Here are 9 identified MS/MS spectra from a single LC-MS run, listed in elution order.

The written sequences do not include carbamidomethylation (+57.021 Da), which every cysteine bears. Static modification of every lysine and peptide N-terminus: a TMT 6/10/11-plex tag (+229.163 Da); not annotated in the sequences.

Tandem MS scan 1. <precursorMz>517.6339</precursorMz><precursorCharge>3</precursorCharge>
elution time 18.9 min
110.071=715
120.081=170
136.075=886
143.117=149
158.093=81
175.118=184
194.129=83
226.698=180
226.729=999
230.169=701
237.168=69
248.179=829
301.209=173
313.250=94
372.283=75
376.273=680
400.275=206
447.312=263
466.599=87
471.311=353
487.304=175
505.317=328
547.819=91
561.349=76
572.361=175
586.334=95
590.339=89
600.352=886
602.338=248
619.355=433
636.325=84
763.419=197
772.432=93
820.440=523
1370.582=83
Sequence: AVAEYGLNQK [95%]
PTMs: only the fixed ones
Precursor mass error: -4.6 ppm
Peak labels: 136.08 (imm. Y), 230.17 (tag ion), 301.21 (b1), 372.28 (a2), 376.27 (y1), 400.28 (b2), 471.31 (b3), 487.30 (y2-NH3), 572.36 (a4), 600.35 (b4), 763.42 (b5), 820.44 (b6)

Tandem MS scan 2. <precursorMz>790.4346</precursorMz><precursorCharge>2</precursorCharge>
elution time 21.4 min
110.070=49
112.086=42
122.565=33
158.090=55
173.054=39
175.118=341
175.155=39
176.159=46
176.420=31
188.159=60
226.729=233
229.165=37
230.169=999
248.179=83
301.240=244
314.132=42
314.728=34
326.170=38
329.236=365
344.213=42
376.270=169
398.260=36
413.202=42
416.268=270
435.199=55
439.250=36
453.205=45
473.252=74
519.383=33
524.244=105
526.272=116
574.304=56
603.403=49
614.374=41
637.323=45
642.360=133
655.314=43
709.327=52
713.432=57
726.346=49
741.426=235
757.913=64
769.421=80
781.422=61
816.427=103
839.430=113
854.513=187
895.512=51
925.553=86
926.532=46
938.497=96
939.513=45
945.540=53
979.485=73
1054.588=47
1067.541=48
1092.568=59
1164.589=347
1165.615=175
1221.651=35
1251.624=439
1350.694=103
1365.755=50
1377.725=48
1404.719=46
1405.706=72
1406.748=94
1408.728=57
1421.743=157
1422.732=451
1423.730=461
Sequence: VSPTASPPPASSPR [90%]
PTMs: only the fixed ones
Precursor mass error: -1.4 ppm
Peak labels: 112.09 (imm. R-NH3), 158.09 (y1-NH3), 175.12 (y1), 230.17 (tag ion), 301.24 (a1), 329.24 (b1), 398.26 (b2-H2O), 416.27 (b2), 781.42 (parent-H2O++), 1067.54 (y11), 1164.59 (y12), 1221.65 (b11), 1251.62 (y13)

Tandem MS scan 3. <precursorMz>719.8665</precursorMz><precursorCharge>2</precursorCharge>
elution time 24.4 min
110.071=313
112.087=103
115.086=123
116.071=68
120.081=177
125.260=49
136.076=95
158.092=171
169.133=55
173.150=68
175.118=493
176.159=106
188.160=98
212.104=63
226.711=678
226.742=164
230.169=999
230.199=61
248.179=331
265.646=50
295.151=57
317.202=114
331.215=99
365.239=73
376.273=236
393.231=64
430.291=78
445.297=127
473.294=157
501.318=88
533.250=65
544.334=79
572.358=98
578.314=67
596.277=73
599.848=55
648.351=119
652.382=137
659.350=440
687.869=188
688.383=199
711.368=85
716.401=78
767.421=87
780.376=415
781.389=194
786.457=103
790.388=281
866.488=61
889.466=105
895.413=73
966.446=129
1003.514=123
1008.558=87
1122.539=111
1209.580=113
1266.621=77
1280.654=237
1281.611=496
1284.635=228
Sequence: SGVADMVNFGGR [99%]
PTMs: only the fixed ones
Precursor mass error: -3.7 ppm
Peak labels: 112.09 (imm. R-NH3), 120.08 (imm. F), 158.09 (y1-NH3), 175.12 (y1), 230.17 (tag ion), 317.20 (b1), 445.30 (a3), 473.29 (b3), 533.25 (y10++), 544.33 (b4), 659.35 (b5), 711.37 (parent-NH3++), 780.38 (y7), 781.39 (y7 M+1), 790.39 (b6), 889.47 (b7), 895.41 (y8), 966.45 (y9), 1003.51 (b8), 1122.54 (y11)

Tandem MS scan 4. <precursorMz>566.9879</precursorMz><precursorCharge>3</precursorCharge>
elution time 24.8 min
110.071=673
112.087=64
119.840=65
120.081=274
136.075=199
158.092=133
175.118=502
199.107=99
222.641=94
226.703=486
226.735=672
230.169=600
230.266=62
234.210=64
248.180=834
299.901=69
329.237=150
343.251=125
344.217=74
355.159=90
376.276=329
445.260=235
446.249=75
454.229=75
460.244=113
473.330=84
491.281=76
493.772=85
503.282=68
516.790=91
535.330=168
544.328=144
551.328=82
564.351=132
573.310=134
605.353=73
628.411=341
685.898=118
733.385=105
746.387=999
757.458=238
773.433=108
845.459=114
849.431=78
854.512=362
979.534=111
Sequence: NTVSDVPEGAVIIR [95%]
PTMs: only the fixed ones
Precursor mass error: -5.7 ppm
Peak labels: 112.09 (imm. R-NH3), 158.09 (y1-NH3), 175.12 (y1), 230.17 (tag ion), 344.22 (b1), 355.16 (internal PEGA), 445.26 (b2), 454.23 (internal PEGAV), 544.33 (b3), 628.41 (y6), 746.39 (b5), 757.46 (y7), 845.46 (b6), 854.51 (y8)

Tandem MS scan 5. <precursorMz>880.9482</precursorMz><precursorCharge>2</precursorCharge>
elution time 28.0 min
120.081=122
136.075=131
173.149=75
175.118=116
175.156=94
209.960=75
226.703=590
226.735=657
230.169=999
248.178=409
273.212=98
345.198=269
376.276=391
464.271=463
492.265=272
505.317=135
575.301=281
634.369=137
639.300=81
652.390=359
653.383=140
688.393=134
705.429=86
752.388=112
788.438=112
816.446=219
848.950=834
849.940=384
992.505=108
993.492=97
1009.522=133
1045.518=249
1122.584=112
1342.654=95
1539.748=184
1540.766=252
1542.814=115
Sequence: DFM(+15.99)IQGGDFEK [99%]
PTMs: oxidation on M3
Precursor mass error: -2.2 ppm
Peak labels: 120.08 (imm. F), 230.17 (tag ion), 345.20 (b1), 376.28 (y1), 464.27 (a2), 492.27 (b2), 505.32 (y2), 575.30 (b3-CH4SO), 634.37 (y3-H2O), 639.30 (b3), 652.39 (y3), 653.38 (y3 M+1), 688.39 (b4-CH4SO), 752.39 (b4), 816.45 (b5-CH4SO), 848.95 (parent-CH4SO++), 992.51 (y7-NH3), 993.49 (y7-NH3 M+1), 1009.52 (y7), 1045.52 (b8-CH4SO), 1122.58 (y8)

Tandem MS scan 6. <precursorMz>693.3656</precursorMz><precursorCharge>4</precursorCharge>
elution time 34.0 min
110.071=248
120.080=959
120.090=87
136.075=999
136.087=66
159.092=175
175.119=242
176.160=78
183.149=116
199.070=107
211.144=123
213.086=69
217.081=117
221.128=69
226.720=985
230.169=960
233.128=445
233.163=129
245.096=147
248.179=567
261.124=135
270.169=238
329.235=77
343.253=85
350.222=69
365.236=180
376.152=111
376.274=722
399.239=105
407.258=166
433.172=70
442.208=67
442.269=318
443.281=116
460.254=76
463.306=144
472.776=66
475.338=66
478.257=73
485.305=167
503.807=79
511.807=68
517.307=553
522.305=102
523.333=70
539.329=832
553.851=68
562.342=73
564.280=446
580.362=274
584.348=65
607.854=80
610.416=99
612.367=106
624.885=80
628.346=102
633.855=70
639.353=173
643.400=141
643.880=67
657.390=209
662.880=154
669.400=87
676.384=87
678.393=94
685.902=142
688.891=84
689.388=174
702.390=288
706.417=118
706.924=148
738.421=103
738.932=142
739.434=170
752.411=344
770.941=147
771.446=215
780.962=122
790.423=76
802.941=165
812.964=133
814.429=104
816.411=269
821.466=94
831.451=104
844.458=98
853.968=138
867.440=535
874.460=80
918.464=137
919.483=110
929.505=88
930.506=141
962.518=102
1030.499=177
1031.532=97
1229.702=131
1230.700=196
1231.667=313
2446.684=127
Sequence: M(+15.99)TPTKPM(+15.99)VVETFSEYPPLGR [99%]
PTMs: oxidation on M1 and oxidation on M7
Precursor mass error: -5.6 ppm
Peak labels: 120.08 (imm. F), 136.08 (imm. Y), 175.12 (y1), 230.17 (tag ion), 270.17 (y5++), 442.27 (y4), 460.25 (b2-H2O), 478.26 (b2), 517.31 (b5++), 522.31 (y5-NH3), 539.33 (y5), 639.35 (b7++), 688.89 (b8++), 702.39 (y6), 738.42 (b9++), 738.93 (b9++ M+1), 739.43 (b9++ M+2), 802.94 (b10++), 831.45 (y7), 844.46 (b11-H2O++), 918.46 (y8)

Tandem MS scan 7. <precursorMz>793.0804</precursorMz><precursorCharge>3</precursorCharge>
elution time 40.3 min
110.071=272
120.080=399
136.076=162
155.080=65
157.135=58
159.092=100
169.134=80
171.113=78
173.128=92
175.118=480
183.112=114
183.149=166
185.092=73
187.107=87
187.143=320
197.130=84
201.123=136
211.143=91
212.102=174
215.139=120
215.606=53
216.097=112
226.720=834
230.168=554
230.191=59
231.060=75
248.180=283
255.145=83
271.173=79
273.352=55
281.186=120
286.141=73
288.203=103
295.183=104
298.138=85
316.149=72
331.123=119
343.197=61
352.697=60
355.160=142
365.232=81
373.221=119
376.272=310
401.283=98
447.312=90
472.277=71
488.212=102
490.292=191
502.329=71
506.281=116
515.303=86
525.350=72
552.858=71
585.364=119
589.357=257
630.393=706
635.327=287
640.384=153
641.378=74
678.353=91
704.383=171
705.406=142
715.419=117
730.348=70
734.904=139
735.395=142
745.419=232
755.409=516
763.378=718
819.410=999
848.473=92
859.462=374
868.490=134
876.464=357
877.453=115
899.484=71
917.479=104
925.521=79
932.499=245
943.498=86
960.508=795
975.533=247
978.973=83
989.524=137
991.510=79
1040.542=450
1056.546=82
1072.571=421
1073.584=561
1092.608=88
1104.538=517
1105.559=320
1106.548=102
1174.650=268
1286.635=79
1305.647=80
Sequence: M(+15.99)LVDDIGDVTITNDGATILR [99%]
PTMs: oxidation on M1
Precursor mass error: -9.1 ppm
Peak labels: 175.12 (y1), 230.17 (tag ion), 271.17 (y2-NH3), 286.14 (internal DIG), 288.20 (y2), 298.14 (internal DVT-H2O), 316.15 (internal DVT), 331.12 (internal TND), 343.20 (internal GATI), 373.22 (y7++), 401.28 (y3), 472.28 (b2-H2O), 490.29 (b2), 502.33 (y4), 589.36 (b3), 630.39 (y6), 640.38 (b4-CH4SO), 641.38 (b4-CH4SO M+1), 704.38 (b4), 745.42 (y7), 755.41 (b5-CH4SO), 819.41 (b5), 859.46 (y8), 868.49 (b6-CH4SO), 925.52 (b7-CH4SO), 932.50 (b6), 943.50 (y9-NH3), 960.51 (y9), 989.52 (b7), 1040.54 (b8-CH4SO), 1056.55 (y10-NH3), 1073.58 (y10), 1104.54 (b8), 1105.56 (b8 M+1), 1106.55 (b8 M+2), 1174.65 (y11), 1286.64 (b10-H2O)

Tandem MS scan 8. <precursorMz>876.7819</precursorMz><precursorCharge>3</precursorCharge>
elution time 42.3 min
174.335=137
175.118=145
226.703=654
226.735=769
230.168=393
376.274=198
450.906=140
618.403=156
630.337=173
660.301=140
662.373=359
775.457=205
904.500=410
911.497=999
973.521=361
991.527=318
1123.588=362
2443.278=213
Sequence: LGFDLESVASQEPDPALGNGGLGR [90%]
PTMs: only the fixed ones
Precursor mass error: -5.9 ppm
Peak labels: 175.12 (y1), 230.17 (tag ion), 630.34 (y7), 662.37 (b4), 775.46 (b5), 904.50 (b6), 911.50 (y10), 973.52 (b7-H2O), 991.53 (b7), 1123.59 (y12)

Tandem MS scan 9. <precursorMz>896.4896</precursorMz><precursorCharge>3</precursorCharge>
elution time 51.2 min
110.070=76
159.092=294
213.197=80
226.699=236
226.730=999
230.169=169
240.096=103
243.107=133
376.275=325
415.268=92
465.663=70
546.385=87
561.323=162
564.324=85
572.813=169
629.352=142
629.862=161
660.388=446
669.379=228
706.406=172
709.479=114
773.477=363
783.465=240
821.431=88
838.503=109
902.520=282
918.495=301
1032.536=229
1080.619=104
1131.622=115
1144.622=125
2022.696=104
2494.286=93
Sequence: M(+15.99)LAVLEQNILWVNPDCGLK [99%]
PTMs: oxidation on M1
Precursor mass error: -4.6 ppm
Peak labels: 159.09 (imm. W), 230.17 (tag ion), 243.11 (internal QN), 376.28 (y1), 546.39 (y3), 561.32 (b3), 660.39 (b4), 706.41 (y4), 709.48 (b5-CH4SO), 773.48 (b5), 821.43 (y5), 902.52 (b6), 918.50 (y6), 1032.54 (y7), 1080.62 (b8-CH4SO), 1131.62 (y8), 1144.62 (b8)

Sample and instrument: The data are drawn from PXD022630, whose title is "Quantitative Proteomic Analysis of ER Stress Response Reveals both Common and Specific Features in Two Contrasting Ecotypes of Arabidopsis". This sample is of Arabidopsis thaliana origin. Sample conditions: material: whole seedlings. Enzymatic digestion was performed using trypsin. Fragment spectra were generated by HCD and measured on Q Exactive.